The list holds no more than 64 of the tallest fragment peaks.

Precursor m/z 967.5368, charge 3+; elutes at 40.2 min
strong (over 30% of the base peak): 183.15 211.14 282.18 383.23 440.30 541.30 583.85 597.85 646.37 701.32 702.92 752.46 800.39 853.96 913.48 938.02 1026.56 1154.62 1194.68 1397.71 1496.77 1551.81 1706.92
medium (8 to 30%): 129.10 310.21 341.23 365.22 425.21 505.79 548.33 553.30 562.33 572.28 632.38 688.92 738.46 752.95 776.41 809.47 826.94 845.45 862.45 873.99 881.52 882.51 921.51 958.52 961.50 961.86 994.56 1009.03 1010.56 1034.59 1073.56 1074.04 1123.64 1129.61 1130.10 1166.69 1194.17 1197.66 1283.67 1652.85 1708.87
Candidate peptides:
1. IARVPSKEEIAPIVNEQLIVEFYSR | 0.99
Elemental formula: C132H214N34O39 | Theoretical neutral mass: 2899.5807 Da | Explained intensity: 62% | Bonds covered: 17 of 24 | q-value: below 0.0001 | From protein: Small ribosomal subunit protein uS4 (rpsD, B2UNG3) | Location: 179-203 | Species: Akkermansia muciniphila | Measured neutral mass: 2899.589 Da
Interpreted peaks: 310.21 (internal-PIV) | 341.23 (b3) | 425.21 (y3) | 440.30 (b4) | 505.79 (b9++) | 553.30 (internal-PIVNE) | 562.33 (b10++) | 572.28 (y4) | 597.85 (b11++) | 646.37 (b12++) | 701.32 (y5) | 702.92 (b13++) | 752.46 (b14++) | 800.39 (y6) | 809.47 (b15++) | 845.45 (y14-NH3++) | 853.96 (y14++) | 873.99 (b16++) | 881.52 (b8) | 913.48 (y7) | 938.02 (b17++) | 961.86 (precursor-NH3+++) | 994.56 (b18++) | 1010.56 (b9) | 1026.56 (y8) | 1123.64 (b10) | 1130.10 (y19-H2O++) | 1154.62 (y9) | 1166.69 (a11) | 1194.68 (b11) | 1283.67 (y10) | 1397.71 (y11) | 1496.77 (y12) | 1706.92 (y14)
Likely co-fragmented peptide: PIATPEQYITMLETAKK/2 at m/z 967.52, with 211.14 (b2) | 282.18 (b3) | 383.23 (b4) | 921.51 (y8) | 1034.59 (y9) | 1197.66 (y10) | 1551.81 (y13) | 1652.85 (y14)

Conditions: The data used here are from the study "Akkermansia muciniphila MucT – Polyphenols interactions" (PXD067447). The origin of the sample is Akkermansia muciniphila ATCC BAA-835. The protease used was trypsin. Data were collected with HCD fragmentation on Orbitrap Exploris 480.